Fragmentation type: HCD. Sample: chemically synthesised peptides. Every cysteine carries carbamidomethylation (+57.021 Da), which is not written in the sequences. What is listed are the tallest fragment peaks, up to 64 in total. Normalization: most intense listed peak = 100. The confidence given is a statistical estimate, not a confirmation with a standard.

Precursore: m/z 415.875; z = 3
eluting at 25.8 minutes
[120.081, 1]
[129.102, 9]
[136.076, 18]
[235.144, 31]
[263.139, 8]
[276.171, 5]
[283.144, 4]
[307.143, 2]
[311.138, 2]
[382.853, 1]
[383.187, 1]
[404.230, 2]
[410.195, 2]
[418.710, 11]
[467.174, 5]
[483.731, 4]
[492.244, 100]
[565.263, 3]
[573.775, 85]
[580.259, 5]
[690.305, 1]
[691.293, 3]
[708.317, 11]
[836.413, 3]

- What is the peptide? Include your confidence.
  VYFKQLCCK
Estimated confidence: very high, 99%

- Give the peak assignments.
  {"120.08": "F immonium", "129.10": "y_1-H2O", "136.08": "Y immonium", "235.14": "a_2", "263.14": "b_2", "276.17": "internal-FK", "283.14": "internal-YF-CO", "307.14": "y_2", "311.14": "internal-YF", "382.85": "y_8+++", "383.19": "y_8+++ 13C", "404.23": "internal-FKQ", "418.71": "y_6++", "467.17": "y_3", "483.73": "y_7-NH3++", "492.24": "y_7++", "565.26": "y_8-NH3++", "573.78": "y_8++", "580.26": "y_4", "691.29": "y_5-NH3", "708.32": "y_5", "836.41": "y_6"}